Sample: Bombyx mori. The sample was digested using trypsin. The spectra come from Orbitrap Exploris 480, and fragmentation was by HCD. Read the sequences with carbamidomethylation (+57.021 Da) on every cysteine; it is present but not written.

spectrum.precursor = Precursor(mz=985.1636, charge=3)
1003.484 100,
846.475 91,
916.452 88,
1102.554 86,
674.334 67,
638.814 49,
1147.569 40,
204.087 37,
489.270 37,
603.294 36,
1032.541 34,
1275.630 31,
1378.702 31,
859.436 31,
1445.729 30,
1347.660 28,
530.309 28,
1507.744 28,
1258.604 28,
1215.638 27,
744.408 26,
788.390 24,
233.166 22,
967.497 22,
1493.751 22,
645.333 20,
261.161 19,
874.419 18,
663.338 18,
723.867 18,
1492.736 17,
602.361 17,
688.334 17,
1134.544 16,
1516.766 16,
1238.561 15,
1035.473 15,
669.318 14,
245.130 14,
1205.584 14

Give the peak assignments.
y(4) = 530.309; b(11) 2+ = 603.294; b(12) 2+ = 638.814; y(5) = 645.333; b(13) 2+ = 674.334; b(14) 2+ = 723.867; y(6) = 744.408; b(15) 2+ = 788.390; y(7) = 859.436; y(8) = 916.452; y(9) = 1003.484; b(9) = 1035.473; y(10) = 1102.554; b(10) = 1134.544; b(11) = 1205.584; y(11) = 1215.638; b(12)-H2O = 1258.604; b(13) = 1347.660; y(12) = 1378.702; y(13) = 1507.744

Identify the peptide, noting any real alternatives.
KSTPQDSQYVAAAVEYIVSGDVDQNIR, highly likely, 90%

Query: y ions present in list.
y4, y5, y6, y7, y8, y9, y10, y11, y12 and y13.

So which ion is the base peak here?
The m/z 1003.484 peak is y(9), meaning the last 9 residues (SGDVDQNIR), charge 1+.

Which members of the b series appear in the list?
b9, b10, b11, b12, b13, b14 and b15.